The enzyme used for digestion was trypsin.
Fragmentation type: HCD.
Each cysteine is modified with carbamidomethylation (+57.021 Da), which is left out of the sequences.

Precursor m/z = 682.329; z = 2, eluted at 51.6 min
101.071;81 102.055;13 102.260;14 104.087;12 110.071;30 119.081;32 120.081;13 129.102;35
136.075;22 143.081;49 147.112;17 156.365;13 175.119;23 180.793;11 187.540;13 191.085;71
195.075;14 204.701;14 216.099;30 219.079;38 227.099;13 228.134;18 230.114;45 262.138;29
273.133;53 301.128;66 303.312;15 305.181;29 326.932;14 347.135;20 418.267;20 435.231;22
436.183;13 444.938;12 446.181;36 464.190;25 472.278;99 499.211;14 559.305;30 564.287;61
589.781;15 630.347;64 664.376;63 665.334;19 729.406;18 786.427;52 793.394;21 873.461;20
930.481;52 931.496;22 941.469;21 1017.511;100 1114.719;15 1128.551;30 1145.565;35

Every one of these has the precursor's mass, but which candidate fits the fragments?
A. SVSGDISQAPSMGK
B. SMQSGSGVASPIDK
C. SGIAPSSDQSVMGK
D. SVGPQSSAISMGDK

B, SMQSGSGVASPIDK.

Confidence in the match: almost certain, 99%
Fragment ions: 101.071 imm. Q, 129.102 y1-H2O, 147.112 y1, 191.085 a2, 216.099 int. QS, 219.079 b2, 228.134 int. GVA, 262.138 y2, 347.135 b3, 472.278 y4, 559.305 y5, 564.287 y12-H2O^2+, 630.347 y6, 729.406 y7, 786.427 y8, 873.461 y9, 930.481 y10, 1017.511 y11, 1128.551 y12-NH3, 1145.565 y12